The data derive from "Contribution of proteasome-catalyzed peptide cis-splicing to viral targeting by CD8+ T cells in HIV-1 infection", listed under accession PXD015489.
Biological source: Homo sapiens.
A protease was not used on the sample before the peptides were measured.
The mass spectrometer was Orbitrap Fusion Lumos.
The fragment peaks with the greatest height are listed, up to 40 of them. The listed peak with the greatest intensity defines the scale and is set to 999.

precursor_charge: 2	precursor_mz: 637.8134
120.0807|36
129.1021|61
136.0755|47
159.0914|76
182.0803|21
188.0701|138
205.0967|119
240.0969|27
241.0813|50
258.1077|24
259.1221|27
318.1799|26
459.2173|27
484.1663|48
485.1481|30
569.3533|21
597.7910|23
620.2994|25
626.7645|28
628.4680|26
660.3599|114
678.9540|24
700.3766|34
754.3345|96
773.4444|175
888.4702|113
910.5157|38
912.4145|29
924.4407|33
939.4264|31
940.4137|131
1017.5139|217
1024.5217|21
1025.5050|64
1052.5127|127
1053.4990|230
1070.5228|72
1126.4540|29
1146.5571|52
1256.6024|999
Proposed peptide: QEEDIRWLW
Certainty: secure
Competing matches: none
Chemical formula: C59H83N15O17; Calculated mass: 1273.6091 Da; Error: +2.4 ppm; Share of listed intensity explained: 51%; Bond coverage: 7 of 8; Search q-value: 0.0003; Source protein: Threonine--tRNA ligase 2, cytoplasmic (TARS3, A2RTX5); Residues: 18-26; Protein's organism: Homo sapiens
Ions assigned: y1 = 205.0967 | y2 = 318.1799 | y4 = 660.3599 | y5 = 773.4444 | y6 = 888.4702 | y7 = 1017.5139 | y8 = 1146.5571 | b2 = 258.1077 | b8 = 1070.5228 | b2-H2O = 240.0969 | b2-NH3 = 241.0813 | b4-H2O = 484.1663 | b4-NH3 = 485.1481 | b6-NH3 = 754.3345 | b7-H2O = 939.4264 | b7-NH3 = 940.4137 | b8-H2O = 1052.5127 | b8-NH3 = 1053.4990 | internal IRWL = 569.3533 | imm W = 159.0914